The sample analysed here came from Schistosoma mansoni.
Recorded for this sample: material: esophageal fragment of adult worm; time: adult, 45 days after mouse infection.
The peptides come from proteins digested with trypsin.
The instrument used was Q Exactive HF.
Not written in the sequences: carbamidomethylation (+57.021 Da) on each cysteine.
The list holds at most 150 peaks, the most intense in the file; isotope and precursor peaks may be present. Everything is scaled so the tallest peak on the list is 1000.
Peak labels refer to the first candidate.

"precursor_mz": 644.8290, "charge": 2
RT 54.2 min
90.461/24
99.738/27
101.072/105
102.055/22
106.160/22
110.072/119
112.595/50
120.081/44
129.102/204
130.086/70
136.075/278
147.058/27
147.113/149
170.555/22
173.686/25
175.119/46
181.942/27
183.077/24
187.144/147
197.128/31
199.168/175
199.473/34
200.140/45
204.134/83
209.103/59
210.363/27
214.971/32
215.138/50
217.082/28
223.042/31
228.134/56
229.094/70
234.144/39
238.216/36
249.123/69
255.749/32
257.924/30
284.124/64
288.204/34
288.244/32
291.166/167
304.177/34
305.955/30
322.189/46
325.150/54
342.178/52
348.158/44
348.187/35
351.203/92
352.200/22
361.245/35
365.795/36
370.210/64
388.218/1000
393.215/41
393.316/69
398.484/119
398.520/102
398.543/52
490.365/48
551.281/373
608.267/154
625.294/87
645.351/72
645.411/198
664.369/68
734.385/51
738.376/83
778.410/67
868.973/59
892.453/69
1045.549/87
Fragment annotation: 147.113 y1, 204.134 y2, 291.166 y3, 388.218 y4, 551.281 y5, 664.369 y6, 778.410 y7, 892.453 y8, 183.077 b2, 284.124 b3, 625.294 b6, 738.376 b7, 129.102 y1-18, 130.086 y1-17, 370.210 y4-18, 608.267 b6-17, 187.144 TL-28 internal, 197.128 TL-18 internal, 200.140 LN-28 internal, 215.138 TL internal, 228.134 LN internal, 229.094 NN internal, 342.178 LNN internal, 348.158 YPS internal, 101.072 imm Q, 136.075 imm Y
Putative peptide: [Gln->pyro-Glu]-QATLNNIYPSGK [firm]
Monoisotopic mass: 1287.6459 Da
Mass error: -1.9 ppm
Intensity explained: 60%
Observed mass: 1287.643 Da
Order not shown by the fragments: Q1-A2